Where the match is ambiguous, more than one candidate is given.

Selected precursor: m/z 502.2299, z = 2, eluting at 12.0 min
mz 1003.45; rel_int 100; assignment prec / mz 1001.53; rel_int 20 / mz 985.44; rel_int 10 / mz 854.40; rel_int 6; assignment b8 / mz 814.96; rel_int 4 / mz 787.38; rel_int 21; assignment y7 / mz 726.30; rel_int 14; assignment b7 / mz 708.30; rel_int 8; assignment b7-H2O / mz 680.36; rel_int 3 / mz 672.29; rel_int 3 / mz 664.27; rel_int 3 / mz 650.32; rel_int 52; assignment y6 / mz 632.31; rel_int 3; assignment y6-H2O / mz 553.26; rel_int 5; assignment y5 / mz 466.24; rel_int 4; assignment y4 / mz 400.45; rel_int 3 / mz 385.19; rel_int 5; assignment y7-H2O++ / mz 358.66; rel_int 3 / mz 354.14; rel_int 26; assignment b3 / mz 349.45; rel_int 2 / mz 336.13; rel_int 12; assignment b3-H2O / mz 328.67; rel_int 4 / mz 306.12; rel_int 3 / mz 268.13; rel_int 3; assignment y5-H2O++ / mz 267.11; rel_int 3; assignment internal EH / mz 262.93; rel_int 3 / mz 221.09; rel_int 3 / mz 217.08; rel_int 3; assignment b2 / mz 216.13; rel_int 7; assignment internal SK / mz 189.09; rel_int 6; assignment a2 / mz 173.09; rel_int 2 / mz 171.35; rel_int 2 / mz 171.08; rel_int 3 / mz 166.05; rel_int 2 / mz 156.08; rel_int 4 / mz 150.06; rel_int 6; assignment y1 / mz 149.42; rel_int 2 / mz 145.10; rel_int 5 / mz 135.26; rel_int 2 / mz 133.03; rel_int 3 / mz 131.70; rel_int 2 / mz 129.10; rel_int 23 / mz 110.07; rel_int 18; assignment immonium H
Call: SEHPSTSKM - near certain
Modifications: none
Theoretical neutral mass: 1002.4440 Da
Mass error: +1.2 ppm
Bonds covered: 6 of 8
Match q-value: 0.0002
Protein match: 17S U2 SnRNP complex component HTATSF1 (HTATSF1, O43719)
Location: 403-411
Neutral mass: 1002.445 Da
Order taken from the database: S1-E2, T6-S7

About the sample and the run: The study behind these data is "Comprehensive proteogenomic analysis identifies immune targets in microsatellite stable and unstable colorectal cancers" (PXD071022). The analysed material came from Homo sapiens. Experimental condition: material: primary tumor tissue (large intestine); clinical group: colorectal adenocarcinoma; extract: HLA class I peptides (W6/32 immunoprecipitation). The workflow contained no protease digestion step. Acquisition instrument: Orbitrap Ascend.